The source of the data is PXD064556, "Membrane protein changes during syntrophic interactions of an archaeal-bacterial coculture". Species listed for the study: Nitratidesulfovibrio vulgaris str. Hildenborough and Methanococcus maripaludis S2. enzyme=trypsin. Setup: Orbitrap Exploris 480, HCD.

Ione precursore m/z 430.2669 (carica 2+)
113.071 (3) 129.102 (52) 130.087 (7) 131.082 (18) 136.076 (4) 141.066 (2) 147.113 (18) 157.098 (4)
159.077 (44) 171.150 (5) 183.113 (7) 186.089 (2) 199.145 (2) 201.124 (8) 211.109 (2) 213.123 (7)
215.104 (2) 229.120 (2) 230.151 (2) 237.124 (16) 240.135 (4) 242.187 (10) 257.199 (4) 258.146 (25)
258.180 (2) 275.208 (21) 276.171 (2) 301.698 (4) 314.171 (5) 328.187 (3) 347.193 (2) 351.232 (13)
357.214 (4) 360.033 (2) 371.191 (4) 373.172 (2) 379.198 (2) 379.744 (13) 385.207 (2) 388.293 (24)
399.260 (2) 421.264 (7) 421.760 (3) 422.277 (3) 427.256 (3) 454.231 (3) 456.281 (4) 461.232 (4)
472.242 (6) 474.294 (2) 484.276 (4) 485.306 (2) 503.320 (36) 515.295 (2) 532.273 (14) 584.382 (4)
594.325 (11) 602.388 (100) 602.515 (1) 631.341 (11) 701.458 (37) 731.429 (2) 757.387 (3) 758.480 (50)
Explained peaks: {"y1+": 147.113, "y2+": 275.208, "y3+": 388.293, "y4+": 503.320, "y5+": 602.388, "y5++": 301.698, "y6+": 701.458, "y6++": 351.232, "y7+": 758.480, "y7++": 379.744, "b2+": 159.077, "b3+": 258.146, "b4+": 357.214, "b5+": 472.242, "y1-H2O+": 129.102, "y1-NH3+": 130.087, "y2-H2O+": 257.199, "y2-NH3+": 258.180, "y4-H2O+": 485.306, "y5-H2O+": 584.382, "b2-H2O+": 141.066, "b3-H2O+": 240.135, "b5-H2O+": 454.231, "a2+": 131.082, "a3+": 230.151, "parent-H2O++": 421.264, "internal GV": 157.098, "internal VV-CO": 171.150, "internal VV": 199.145, "internal DI-CO": 201.124, "internal VD": 215.104, "internal DI": 229.120, "internal IK": 242.187, "internal VVD": 314.171, "internal VDI": 328.187, "internal GVVD": 371.191, "internal VVDI": 427.256, "internal VDIK": 456.281}
Interpretation: TGVVDIKK (confidence 99%)
Modified residues: none
Calculated monoisotopic mass: 858.5175 Da
Precursor error: +2.1 ppm
Explained intensity: 83%
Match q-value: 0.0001
Organism: Methanococcus maripaludis
Neutral mass: 858.519 Da